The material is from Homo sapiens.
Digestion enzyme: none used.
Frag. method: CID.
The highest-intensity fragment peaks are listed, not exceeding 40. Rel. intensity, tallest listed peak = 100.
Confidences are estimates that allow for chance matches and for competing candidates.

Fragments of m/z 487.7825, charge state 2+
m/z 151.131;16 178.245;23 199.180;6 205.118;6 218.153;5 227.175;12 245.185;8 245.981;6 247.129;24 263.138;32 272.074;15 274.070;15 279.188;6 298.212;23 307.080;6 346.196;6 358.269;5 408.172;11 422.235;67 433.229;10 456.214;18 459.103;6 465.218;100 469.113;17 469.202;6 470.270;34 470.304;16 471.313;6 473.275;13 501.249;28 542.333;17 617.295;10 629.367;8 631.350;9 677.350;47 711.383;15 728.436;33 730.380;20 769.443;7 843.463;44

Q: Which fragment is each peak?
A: 199.180 is a2+ | 227.175 is b2+ | 247.129 is y2+ | 298.212 is b3+ | 346.196 is y3+ | 433.229 is y4+ | 542.333 is b5+ | 629.367 is b6+ | 677.350 is y6+ | 728.436 is b7+ | 730.380 is y7-H2O+ | 843.463 is b8+

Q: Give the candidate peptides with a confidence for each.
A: ILAPFSVDL, 0.99

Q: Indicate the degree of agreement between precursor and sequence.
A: We calculate m/z 487.7815, so the error is +2.1 ppm.

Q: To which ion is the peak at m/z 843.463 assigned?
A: The ion observed at m/z 843.463 is b8+. It represents the first 8 residues (ILAPFSVD), charge 1+.

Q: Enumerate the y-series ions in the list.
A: y2, y3, y4 and y6.

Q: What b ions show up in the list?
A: b2, b3, b5, b6, b7 and b8.